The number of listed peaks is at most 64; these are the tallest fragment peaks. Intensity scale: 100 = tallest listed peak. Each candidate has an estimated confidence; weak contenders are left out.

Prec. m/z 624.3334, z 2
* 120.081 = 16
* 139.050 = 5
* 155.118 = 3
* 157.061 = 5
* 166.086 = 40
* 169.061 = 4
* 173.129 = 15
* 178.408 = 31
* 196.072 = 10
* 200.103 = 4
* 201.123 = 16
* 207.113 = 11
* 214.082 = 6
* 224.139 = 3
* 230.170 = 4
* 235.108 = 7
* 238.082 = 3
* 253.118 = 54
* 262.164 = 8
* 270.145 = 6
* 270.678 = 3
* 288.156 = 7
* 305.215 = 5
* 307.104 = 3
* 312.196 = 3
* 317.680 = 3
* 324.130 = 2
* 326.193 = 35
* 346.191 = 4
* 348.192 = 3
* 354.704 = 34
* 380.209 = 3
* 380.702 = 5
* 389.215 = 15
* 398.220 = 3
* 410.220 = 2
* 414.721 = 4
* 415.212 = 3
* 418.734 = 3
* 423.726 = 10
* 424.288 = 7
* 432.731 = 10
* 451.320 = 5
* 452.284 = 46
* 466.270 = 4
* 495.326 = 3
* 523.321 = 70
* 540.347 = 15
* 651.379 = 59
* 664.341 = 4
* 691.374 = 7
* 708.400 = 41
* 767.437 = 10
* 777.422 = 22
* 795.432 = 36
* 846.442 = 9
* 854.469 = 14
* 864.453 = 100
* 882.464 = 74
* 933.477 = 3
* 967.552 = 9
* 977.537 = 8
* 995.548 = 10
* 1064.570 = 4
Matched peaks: 166.086 is y1, 253.118 is y2, 452.284 is b1, 523.321 is b2, 651.379 is b3, 708.400 is b4, 795.432 is b5, 882.464 is b6, 995.548 is b7, 235.108 is y2-H2O, 348.192 is y3-H2O, 691.374 is b4-NH3, 777.422 is b5-H2O, 864.453 is b6-H2O, 977.537 is b7-H2O, 1064.570 is b8-H2O, 424.288 is a1, 495.326 is a2, 767.437 is a5, 854.469 is a6, 967.552 is a7, 173.129 is int SL-CO, 200.103 is int AQ, 201.123 is int SL, 270.145 is int SSL-H2O, 288.156 is int SSL, 120.081 is immonium F, 305.215 is whole tag
Matches:
1. (+304.21)-FAQGSSLSF (99%)
Elemental formula: C51[13C]7H87N11[15N]2O17
Theoretical neutral mass: 1246.6518 Da
Matched intensity: 71%
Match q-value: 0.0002
From protein: Inactive tyrosine-protein kinase 7 (PTK7, Q13308)
Position in protein: 79-87
Measured neutral mass: 1246.652 Da
Specificity: one end was not made by the enzyme

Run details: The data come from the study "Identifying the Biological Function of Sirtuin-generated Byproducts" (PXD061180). Organism of origin: Homo sapiens. Proteolysis was carried out with trypsin. Instrument: Orbitrap Fusion Lumos; fragmentation: HCD.